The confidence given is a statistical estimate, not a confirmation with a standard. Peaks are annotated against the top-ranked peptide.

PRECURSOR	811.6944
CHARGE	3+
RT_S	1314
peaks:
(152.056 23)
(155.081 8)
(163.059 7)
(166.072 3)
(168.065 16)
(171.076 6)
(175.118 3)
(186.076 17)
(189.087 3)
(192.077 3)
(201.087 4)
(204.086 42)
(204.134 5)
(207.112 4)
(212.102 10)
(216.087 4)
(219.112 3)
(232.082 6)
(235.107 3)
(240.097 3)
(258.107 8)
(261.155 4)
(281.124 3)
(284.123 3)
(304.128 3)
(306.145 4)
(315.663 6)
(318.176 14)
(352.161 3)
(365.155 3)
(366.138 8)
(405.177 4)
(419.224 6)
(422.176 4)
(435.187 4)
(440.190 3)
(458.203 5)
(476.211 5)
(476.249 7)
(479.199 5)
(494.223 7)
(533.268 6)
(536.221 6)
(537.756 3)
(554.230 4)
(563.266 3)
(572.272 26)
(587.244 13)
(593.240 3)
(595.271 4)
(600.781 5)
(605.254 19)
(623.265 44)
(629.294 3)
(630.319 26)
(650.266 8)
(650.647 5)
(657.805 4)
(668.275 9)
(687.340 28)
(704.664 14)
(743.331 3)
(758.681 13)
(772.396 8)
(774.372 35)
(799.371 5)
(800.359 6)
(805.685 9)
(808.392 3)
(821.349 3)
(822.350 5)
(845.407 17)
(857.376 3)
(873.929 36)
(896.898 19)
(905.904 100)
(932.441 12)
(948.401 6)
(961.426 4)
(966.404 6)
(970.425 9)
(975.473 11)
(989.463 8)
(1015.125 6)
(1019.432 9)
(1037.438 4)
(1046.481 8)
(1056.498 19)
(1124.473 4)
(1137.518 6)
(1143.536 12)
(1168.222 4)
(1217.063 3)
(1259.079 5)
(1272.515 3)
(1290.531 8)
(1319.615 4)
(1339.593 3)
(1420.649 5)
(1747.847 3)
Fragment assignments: 204.134 = y2 | 261.155 = y3 | 318.176 = y4 | 419.224 = y5 | 476.249 = y6 | 533.268 = y7 | 630.319 = y8 | 315.663 = y8++ | 687.340 = y9 | 774.372 = y10 | 845.407 = y11 | 932.441 = y12 | 989.463 = y13 | 1046.481 = y14 | 1143.536 = y15 | 572.272 = y15++ | 600.781 = y16++ | 629.294 = y17++ | 657.805 = y18++ | 743.331 = y21++ | 800.359 = y23++ | 857.376 = y25++ | 905.904 = y26++ | 970.425 = y27++ | 189.087 = b2 | 494.223 = b5 | 623.265 = b6 | 948.401 = b11 | 1290.531 = b17 | 563.266 = y15-H2O++ | 896.898 = y26-H2O++ | 961.426 = y27-H2O++ | 171.076 = b2-H2O | 258.107 = b3-H2O | 405.177 = b4-H2O | 476.211 = b5-H2O | 605.254 = b6-H2O | 1272.515 = b17-H2O | 595.271 = a6 | 805.685 = precursor-H2O+++ | 155.081 = int(PG) | 201.087 = int(AE) | 207.112 = int(SF-CO) | 212.102 = int(PGG) | 219.112 = int(FA) | 235.107 = int(SF) | 284.123 = int(EPG) | 306.145 = int(SFA) | 435.187 = int(SFAE)
Best hit: TSSFAEPGGGGGGGGGGPGGSASGPGGTGGGK (high)
Mods: none
Formula: C97H149N33O41
Bonds covered: 23 of 31
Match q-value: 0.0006
Precursor neutral mass: 2432.061 Da
Order taken from the database: T1-S2, S3-A5, G31-K32

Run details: Protein cleavage by trypsin. Peptide fragmentation: HCD.